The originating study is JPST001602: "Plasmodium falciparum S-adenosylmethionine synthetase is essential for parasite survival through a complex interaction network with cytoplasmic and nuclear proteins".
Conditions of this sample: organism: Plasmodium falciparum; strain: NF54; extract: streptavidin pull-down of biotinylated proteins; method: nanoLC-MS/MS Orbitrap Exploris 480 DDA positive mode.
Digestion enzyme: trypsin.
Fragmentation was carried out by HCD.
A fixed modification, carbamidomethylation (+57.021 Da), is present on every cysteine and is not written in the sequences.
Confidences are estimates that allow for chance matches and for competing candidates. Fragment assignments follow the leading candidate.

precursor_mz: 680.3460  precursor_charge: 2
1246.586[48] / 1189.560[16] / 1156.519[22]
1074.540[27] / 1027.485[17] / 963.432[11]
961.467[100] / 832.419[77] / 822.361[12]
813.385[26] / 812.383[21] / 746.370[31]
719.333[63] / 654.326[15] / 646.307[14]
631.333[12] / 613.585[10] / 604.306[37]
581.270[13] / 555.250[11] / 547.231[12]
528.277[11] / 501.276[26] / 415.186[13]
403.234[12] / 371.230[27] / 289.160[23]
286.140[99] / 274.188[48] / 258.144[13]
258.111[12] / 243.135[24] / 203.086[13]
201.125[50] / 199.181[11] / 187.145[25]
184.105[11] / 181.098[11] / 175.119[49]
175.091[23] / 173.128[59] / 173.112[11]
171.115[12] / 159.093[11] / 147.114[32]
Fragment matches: 961.467 (y8), 286.140 (b3), 832.419 (y7), 719.333 (y6), 175.119 (y1), 1246.586 (y11), 274.188 (y2), 604.306 (y5), 1074.540 (y9), 243.135 (internal IE), 1189.560 (y10), 415.186 (internal GDIE), 258.144 (a3), 171.115 (b2), 528.277 (b5)
Proposed peptide: IGDIEIDSQDVR
ID confidence: 99%
PTMs: none
Molecular formula: C56H94N16O23
Error: +7.1 ppm
Bonds covered: 9 of 11
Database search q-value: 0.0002
Specificity: one end was not made by the enzyme
Stretches of unproven order: S8-D10